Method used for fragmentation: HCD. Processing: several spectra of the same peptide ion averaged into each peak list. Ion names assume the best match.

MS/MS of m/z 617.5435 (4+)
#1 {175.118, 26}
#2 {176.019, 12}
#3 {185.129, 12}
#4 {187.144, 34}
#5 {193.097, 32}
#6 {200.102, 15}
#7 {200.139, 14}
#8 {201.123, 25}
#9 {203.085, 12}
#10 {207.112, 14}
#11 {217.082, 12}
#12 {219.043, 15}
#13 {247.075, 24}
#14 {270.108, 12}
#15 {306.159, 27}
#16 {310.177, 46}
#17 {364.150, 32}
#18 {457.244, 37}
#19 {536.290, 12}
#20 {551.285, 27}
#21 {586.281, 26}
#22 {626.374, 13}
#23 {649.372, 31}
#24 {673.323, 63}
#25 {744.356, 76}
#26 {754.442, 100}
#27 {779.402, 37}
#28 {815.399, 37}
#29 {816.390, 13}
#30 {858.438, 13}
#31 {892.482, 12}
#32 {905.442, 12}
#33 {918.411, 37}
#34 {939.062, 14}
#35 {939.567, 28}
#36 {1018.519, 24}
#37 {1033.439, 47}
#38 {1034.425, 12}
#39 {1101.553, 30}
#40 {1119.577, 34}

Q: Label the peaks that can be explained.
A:
  310.177 y2
  457.244 y3
  586.281 y4
  673.323 y5
  744.356 y6
  815.399 y7
  918.411 y8
  1033.439 y9
  200.102 b3
  905.442 b9
  1018.519 b10
  1119.577 b11
  1101.553 b11-H2O
  551.285 b11-H2O++
  185.129 internal LA
  203.085 internal AM
  217.082 internal SE
  219.043 internal DC
  247.075 internal MD
  364.150 internal SEF
  816.390 y7 M+1
  1034.425 y9 M+1

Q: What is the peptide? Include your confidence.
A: AAGYELGKDITLAMDCAASEFYK
Match probability: 99%

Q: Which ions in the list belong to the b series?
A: b3, b9, b10 and b11.

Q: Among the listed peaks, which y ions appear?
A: y2, y3, y4, y5, y6, y7, y8 and y9.

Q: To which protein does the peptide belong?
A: Enolase (eno, P0A6P9), residues 232 to 254.